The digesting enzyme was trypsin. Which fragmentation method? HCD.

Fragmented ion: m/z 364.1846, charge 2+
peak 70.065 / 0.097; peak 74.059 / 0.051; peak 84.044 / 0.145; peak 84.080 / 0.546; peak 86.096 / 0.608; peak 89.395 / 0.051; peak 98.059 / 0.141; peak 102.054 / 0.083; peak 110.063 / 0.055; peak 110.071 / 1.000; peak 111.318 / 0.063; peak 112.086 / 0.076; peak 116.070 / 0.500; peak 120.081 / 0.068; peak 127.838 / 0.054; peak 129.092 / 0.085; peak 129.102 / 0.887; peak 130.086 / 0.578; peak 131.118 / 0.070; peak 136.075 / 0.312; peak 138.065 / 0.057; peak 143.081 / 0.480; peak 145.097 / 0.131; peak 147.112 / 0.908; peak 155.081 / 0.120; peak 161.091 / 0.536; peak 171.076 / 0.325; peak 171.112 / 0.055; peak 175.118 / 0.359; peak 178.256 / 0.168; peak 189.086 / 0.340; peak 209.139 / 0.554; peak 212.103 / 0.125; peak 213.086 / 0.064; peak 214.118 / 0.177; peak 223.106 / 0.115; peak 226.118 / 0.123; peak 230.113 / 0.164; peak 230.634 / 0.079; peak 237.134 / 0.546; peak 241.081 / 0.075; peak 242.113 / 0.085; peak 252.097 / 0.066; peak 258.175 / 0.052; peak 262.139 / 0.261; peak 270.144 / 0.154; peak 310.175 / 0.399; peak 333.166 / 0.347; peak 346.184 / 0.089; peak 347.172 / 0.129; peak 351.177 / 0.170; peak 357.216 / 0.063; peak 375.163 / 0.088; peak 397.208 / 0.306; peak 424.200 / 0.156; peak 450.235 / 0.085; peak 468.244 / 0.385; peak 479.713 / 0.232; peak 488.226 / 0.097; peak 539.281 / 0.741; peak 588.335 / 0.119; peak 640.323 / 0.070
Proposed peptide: STAASYK (near certain)
Molecular formula: C31H50N8O12
Precursor mass error: -0.2 ppm
Measured neutral mass: 726.355 Da
Order not shown by the fragments: none
Fragment annotation:
74.059	imm. T
84.080	imm. K-NH3
129.102	y1-H2O
130.086	y1-NH3
136.075	imm. Y
147.112	y1
161.091	a2
171.076	b2-H2O
189.086	b2
212.103	internal AAS-H2O
230.113	internal AAS
242.113	b3-H2O
270.144	y5²⁺
310.175	y2
397.208	y3
450.235	y4-H2O
468.244	y4
539.281	y5
640.323	y6